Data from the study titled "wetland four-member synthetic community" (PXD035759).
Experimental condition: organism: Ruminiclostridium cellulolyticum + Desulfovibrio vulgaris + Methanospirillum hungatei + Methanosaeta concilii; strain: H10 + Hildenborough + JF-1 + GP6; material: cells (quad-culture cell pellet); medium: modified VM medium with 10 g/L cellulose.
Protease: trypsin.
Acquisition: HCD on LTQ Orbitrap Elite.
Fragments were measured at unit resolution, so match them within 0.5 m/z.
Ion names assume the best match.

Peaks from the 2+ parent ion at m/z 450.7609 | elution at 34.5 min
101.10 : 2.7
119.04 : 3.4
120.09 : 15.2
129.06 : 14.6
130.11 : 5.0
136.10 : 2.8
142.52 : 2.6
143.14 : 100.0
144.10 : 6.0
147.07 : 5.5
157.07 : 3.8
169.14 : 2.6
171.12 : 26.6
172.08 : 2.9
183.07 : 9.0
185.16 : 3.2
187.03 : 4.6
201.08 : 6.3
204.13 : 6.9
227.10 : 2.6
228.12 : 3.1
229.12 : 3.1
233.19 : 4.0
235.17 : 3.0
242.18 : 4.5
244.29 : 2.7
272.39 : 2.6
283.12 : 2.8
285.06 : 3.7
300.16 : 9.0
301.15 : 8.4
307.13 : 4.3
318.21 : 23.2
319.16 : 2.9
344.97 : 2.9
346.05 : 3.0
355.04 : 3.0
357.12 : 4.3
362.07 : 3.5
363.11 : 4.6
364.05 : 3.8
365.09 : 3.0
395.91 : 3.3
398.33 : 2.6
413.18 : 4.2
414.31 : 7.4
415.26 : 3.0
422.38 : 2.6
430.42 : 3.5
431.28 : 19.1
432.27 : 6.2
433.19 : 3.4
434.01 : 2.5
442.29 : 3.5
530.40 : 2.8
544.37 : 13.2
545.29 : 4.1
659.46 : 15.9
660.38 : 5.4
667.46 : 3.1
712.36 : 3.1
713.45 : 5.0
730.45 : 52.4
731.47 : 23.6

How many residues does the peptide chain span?
9 amino acid residues.

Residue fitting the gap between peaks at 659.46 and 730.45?
The observed gap, 70.99, agrees with the residue mass of alanine (A), 71.04.

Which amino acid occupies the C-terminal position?
Lysine (K)

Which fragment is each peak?
* 147.07 = y1 +K
* 204.13 = y2 +G
* 318.21 = y3 +N
* 431.28 = y4 +L
* 544.37 = y5 +I
* 659.46 = y6 +D
* 730.45 = y7 +A
* 171.12 = b2 +GI
* 242.18 = b3 +A
* 357.12 = b4 +D
* 129.06 = y1-H2O
* 300.16 = y3-H2O
* 713.45 = y7-NH3
* 143.14 = a2
* 432.27 = y4 isotope
* 545.29 = y5 isotope
* 660.38 = y6 isotope
* 731.47 = y7 isotope

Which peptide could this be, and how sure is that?
GIADILNGK (confidence 0.99)

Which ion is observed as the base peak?
m/z 143.14 is a2: the first 2 residues (GI), charge 1+, minus CO.

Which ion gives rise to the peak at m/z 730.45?
At m/z 730.45: y7, corresponding to the last 7 residues (ADILNGK), charge 1+.

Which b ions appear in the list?
b2, b3 and b4.